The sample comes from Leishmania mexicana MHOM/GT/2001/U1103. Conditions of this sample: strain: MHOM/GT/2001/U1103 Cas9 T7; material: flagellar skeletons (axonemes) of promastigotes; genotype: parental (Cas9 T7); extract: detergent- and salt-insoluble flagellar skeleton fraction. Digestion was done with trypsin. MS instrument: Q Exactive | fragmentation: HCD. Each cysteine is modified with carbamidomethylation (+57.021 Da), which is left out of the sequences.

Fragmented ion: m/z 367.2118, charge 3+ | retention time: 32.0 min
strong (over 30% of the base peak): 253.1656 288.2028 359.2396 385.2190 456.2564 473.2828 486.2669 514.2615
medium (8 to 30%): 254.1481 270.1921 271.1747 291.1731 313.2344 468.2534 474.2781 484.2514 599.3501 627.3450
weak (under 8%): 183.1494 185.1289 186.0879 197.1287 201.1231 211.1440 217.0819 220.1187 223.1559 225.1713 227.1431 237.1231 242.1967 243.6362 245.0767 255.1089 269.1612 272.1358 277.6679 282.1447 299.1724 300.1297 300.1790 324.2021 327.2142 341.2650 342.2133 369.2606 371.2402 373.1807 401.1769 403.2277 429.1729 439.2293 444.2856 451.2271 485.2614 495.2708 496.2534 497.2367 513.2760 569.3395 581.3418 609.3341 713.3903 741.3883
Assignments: {"b4+": 514.26, "a4+": 486.27, "y4+": 473.28, "y3+": 359.24, "y4-NH3+": 456.26, "b3+": 385.22, "y2+": 288.20, "b2-NH3+": 253.17, "b2+": 270.19, "b5+": 627.35, "y2-NH3+": 271.17, "a5+": 599.35, "y5-NH3+": 569.34, "internal RD": 272.14, "b6+": 741.39, "y8-NH3++": 485.26, "internal RDE": 401.18, "internal NA": 186.09, "b4-NH3+": 497.24, "internal LNA": 299.17, "b4-H2O+": 496.25, "internal AL": 185.13, "b5-H2O+": 609.33, "internal DE-CO": 217.08, "internal DE": 245.08, "y3-NH3+": 342.21, "a6+": 713.39, "a2+": 242.20}
Leading candidate: LRDELNALR (99%)
Modified residues: none
Chemical formula: C46H82N16O15
Monoisotopic mass: 1098.6146 Da
Precursor error: -0.9 ppm
Explained intensity: 76%
Protein: Uncharacterized protein (LMXM_14_1220, E9APW9)
Taxon: Leishmania mexicana
Stretches of unproven order: L1-R2, L8-R9